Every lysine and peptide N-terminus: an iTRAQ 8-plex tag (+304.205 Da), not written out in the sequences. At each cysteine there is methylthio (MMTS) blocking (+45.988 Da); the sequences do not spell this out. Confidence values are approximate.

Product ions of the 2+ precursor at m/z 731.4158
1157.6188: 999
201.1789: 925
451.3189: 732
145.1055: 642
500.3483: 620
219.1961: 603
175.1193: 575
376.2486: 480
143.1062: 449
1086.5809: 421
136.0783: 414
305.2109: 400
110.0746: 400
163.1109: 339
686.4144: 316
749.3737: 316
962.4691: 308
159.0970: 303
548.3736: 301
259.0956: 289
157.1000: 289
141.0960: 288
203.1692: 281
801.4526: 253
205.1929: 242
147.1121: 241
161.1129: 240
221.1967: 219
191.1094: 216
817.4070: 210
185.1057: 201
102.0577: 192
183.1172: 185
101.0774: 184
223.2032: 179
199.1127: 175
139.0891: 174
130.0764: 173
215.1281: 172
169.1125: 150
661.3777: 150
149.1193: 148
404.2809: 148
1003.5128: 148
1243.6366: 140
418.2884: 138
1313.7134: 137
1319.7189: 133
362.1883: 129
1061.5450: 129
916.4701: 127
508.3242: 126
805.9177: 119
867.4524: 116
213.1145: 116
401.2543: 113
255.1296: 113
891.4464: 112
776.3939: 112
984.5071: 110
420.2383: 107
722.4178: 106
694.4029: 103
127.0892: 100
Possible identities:
#1 AGLDDADVLIR (prob. 99%)
PTMs: only the fixed ones; Elemental formula: C56[13C]7H108N17[15N]O21; Precursor mass error: +2.0 ppm; Explained intensity: 23%; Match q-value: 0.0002; Observed mass: 1460.817 Da
Labelled peaks:
mz,ion
175.1193,y1
305.2109,tag ion
376.2486,b1
500.3483,y4
661.3777,b4
686.4144,y6
722.4178,prec-H2O^2
776.3939,b5
801.4526,y7
916.4701,y8
962.4691,b7
1061.5450,b8
1086.5809,y10

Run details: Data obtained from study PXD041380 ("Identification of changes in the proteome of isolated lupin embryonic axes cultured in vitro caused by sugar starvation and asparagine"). The study covers Lupinus albus and Lupinus mutabilis. Conditions of this sample: material: embryonic axes; time: 96 h in vitro culture; medium: Heller medium. Proteins were subjected to digestion with trypsin. Instrument used: Q Exactive.